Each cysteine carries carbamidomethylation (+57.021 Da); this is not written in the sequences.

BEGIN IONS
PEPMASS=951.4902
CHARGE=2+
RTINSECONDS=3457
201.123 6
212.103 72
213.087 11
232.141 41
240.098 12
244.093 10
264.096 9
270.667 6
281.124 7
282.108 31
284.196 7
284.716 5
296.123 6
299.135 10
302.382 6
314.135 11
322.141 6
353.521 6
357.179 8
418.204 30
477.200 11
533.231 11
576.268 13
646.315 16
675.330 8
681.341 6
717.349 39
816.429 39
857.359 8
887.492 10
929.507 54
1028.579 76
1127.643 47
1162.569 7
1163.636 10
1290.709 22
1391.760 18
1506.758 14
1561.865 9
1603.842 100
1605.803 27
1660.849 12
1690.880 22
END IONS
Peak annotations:
232.14	y2 +GR
418.20	y4 +AD
533.23	y5 +D
646.32	y6 +I
717.35	y7 +A
816.43	y8 +V
929.51	y9 +L
1028.58	y10 +V
1127.64	y11 +V
1290.71	y12 +Y
1391.76	y13 +T
1506.76	y14 +D
1603.84	y15 +P
1690.88	y16 +S
212.10	b2 +NP
299.14	b3 +S
281.12	b3-H2O
282.11	b3-NH3
857.36	b8-NH3
213.09	int PD
244.09	int ADG
284.20	int LVA
296.12	int PDT-H2O
314.14	int PDT
477.20	int PDTY
576.27	int PDTYV
Leading candidate: NPSPDTYVVLVAIDADGR - 99%
Chemical formula: C83H132N22O29 | Error: +6.7 ppm | Backbone bonds with an ion: 14 of 17 | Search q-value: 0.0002 | Residues the ladder does not order: N1-P2, A15-D16, G17-R18

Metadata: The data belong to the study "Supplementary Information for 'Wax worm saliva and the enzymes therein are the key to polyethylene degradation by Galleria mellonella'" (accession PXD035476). The sample material stems from Galleria mellonella. Protease: trypsin. MS/MS acquired on Q Exactive HF.